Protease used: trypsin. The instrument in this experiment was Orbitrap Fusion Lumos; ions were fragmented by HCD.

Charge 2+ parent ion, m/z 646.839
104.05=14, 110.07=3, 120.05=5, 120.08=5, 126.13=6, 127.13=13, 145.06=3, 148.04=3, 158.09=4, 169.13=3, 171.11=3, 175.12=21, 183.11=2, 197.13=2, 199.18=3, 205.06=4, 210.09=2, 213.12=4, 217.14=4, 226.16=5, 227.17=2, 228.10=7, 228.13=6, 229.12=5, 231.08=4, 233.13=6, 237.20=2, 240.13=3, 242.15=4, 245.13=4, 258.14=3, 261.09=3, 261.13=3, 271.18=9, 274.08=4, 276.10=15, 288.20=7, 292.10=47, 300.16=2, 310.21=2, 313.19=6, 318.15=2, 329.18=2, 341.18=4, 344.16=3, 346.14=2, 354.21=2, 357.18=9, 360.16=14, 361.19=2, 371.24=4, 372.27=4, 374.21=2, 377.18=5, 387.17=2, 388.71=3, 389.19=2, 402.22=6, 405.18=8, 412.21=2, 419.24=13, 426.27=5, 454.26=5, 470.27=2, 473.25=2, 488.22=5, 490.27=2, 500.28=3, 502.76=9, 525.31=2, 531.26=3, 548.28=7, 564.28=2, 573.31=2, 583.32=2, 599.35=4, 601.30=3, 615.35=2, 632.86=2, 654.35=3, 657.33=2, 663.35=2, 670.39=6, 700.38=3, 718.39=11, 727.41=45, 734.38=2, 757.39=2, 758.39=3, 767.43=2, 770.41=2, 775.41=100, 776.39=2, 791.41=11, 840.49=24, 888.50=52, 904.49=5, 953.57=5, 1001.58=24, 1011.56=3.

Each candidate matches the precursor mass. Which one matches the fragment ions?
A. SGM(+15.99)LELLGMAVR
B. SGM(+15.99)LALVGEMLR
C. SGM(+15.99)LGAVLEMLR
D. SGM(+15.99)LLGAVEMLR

SGM(+15.99)LLGAVEMLR (D). Matched ions (b and y): 6 for A, 9 for B, 9 for C and 11 for D.

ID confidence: 99%
Assignments: {"y1": 175.12, "y2": 288.20, "y3": 419.24, "y4": 548.28, "y6": 718.39, "y7": 775.41, "y8": 888.50, "y9": 1001.58, "b2": 145.06, "b3": 292.10, "b4": 405.18, "y1-NH3": 158.09, "y2-NH3": 271.18, "y3-NH3": 402.22, "y4-NH3": 531.26, "y6-H2O": 700.38, "y7-NH3": 758.39, "b3-CH4SO": 228.10, "b3-H2O": 274.08, "b4-CH4SO": 341.18, "b4-H2O": 387.17, "b5-CH4SO": 454.26, "a4": 377.18, "LG internal": 171.11, "LL-CO internal": 199.18, "GM(+15.99) internal": 205.06, "ML-CO internal": 217.14, "LL internal": 227.17, "GAV internal": 228.13, "VE internal": 229.12, "M(+15.99)L-CO internal": 233.13, "LGA internal": 242.15, "ML internal": 245.13, "M(+15.99)L internal": 261.13, "AVE internal": 300.16, "GM(+15.99)L internal": 318.15, "GAVE internal": 357.18, "VEM internal": 360.16, "M(+15.99)LL internal": 374.21, "Imm-M": 104.05}